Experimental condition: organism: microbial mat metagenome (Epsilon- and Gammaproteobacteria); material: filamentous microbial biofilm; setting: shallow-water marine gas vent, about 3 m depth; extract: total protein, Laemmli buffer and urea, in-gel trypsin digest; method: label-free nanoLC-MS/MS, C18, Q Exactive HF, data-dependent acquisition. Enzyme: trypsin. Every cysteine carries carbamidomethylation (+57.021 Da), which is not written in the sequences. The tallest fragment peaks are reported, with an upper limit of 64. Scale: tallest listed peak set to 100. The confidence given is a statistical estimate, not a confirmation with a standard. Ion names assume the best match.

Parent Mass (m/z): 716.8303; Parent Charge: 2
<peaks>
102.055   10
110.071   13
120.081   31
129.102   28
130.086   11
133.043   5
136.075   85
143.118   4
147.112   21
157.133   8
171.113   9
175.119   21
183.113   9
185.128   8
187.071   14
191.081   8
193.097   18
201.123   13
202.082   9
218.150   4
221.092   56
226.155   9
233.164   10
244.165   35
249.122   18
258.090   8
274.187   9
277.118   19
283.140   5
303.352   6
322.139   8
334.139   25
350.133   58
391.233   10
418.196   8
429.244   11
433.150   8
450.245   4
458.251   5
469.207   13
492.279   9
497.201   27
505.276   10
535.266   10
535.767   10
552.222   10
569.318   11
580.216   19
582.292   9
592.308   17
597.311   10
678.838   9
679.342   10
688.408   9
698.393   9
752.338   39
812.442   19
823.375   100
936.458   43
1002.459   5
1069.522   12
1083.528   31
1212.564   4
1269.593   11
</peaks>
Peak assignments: y1 +K at 147.112, y2 +P at 244.165, y3 +F at 391.233, y4 +N at 505.276, y5 +S at 592.308, y6 +C at 752.338, y7 +A at 823.375, y8 +I at 936.458, y9 +F at 1083.528, y10 +E at 1212.564, y11 +G at 1269.593, b2 +YG at 221.092, b3 +E at 350.133, b4 +F at 497.201, y1-18 at 129.102, y1-17 at 130.086, y2-18 at 226.155, a2 at 193.097, a3 at 322.139, a4 at 469.207, IA-28 internal at 157.133, IA internal at 185.128, GE internal at 187.071, SN internal at 202.082, EF-28 internal at 249.122, EF internal at 277.118, GEF internal at 334.139, ACSN internal at 433.150, E immonium at 102.055, F immonium at 120.081, C(cam) immonium at 133.043, Y immonium at 136.075
Suggested sequence: YGEFIACSNFPK [confident]
Mods: only the fixed ones; Mass error: -2.3 ppm; Explained intensity: 72%; Bonds covered: 11 of 11; Neutral mass: 1431.646 Da; Residues whose order the peaks leave open: none